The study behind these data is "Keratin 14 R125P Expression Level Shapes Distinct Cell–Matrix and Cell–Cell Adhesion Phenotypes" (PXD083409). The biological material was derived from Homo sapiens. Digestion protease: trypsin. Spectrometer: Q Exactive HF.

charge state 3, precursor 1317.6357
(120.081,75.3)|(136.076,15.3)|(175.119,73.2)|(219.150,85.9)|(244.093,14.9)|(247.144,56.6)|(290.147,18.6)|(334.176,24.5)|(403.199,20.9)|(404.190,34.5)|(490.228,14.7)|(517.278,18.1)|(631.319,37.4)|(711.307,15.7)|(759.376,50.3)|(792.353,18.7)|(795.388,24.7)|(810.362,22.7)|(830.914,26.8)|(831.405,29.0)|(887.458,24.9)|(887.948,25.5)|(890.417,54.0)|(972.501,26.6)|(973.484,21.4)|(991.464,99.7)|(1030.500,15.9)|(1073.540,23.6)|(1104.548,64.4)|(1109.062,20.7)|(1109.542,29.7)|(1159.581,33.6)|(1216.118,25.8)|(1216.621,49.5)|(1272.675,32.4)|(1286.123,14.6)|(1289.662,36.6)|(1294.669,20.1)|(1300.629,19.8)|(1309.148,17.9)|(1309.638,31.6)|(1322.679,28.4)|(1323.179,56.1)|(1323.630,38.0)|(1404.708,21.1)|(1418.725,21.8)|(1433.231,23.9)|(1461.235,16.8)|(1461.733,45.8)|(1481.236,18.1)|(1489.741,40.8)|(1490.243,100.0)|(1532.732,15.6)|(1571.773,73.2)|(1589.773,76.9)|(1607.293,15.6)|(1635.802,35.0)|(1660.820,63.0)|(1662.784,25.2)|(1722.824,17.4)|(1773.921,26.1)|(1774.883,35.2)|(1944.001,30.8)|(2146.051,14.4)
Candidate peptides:
1. FVSSSSSGAYGGGYGGVLTASDGLLAGNEK(+57.02)LTMQNLNDR	0.90
Formula: C167H264N48O61S
Theoretical neutral mass: 3949.8752 Da
Source protein: Keratin, type I cytoskeletal 19 (KRT19, P08727)
Taxon: Homo sapiens
Neutral mass: 3949.885 Da
Ions assigned: y(1) 175.119, y(2) 290.147, y(3) 404.190, y(4) 517.278, y(5) 631.319, y(6) 759.376, y(7) 890.417, y(8) 991.464, y(9) 1104.548, y(10) 1289.662, y(11) 1418.725, y(12) 1532.732, y(13) 1589.773, y(13)²⁺ 795.388, y(14) 1660.820, y(14)²⁺ 830.914, y(15) 1773.921, y(15)²⁺ 887.458, y(17) 1944.001, y(17)²⁺ 972.501, y(19) 2146.051, y(19)²⁺ 1073.540, y(20)²⁺ 1109.062, y(21)²⁺ 1159.581, y(22)²⁺ 1216.118, y(25)²⁺ 1322.679, y(28)²⁺ 1461.235, y(29)²⁺ 1489.741, b(2) 247.144, b(3) 334.176, b(9) 810.362, y(13)-H2O 1571.773, y(29)-NH3²⁺ 1481.236, b(4)-H2O 403.199, b(5)-H2O 490.228, b(9)-H2O 792.353, a(2) 219.150, int NE 244.093, Imm-F 120.081, Imm-Y 136.076, y(22)²⁺+i 1216.621, y(25)²⁺+i 1323.179, y(28)²⁺+i 1461.733, y(29)²⁺+i 1490.243